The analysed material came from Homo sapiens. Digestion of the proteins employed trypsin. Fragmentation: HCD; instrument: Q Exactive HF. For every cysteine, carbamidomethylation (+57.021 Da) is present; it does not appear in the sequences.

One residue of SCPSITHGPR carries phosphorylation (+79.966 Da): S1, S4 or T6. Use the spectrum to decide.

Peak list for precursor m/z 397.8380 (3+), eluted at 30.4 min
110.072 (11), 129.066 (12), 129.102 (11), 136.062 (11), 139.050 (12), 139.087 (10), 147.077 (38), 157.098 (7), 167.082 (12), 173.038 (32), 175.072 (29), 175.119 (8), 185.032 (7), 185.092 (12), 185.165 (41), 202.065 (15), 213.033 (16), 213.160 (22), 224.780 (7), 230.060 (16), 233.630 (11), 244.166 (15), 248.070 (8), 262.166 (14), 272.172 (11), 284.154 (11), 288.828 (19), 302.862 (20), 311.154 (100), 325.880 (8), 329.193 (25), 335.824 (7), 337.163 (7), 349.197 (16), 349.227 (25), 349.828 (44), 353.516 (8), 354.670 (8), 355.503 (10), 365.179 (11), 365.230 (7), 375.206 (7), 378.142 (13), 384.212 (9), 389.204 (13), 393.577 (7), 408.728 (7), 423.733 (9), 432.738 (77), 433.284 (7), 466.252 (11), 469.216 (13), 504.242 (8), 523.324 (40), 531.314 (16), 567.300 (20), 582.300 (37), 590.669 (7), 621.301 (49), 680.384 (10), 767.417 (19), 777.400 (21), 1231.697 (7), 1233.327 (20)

So it is S1: S(+79.97)CPSITHGPR. Checked against y7++ at 384.212, y8++ at 432.738 and y7 at 767.417: S1 fits, no fit for S4. On the basis of y8++ at 432.738, y5 at 567.300 and y7 at 767.417, the site that fits is S1, not T6.

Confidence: near certain
Ions assigned:
110.072	immonium H
175.119	y1
230.060	b2-H3PO4
233.630	y4++
272.172	y2
284.154	y5++
288.828	y8+++
329.193	y3
365.179	precursor-H3PO4+++
375.206	y7-H2O++
384.212	y7++
423.733	y8-H2O++
432.738	y8++
466.252	y4
504.242	y9-NH3++
567.300	y5
680.384	y6
767.417	y7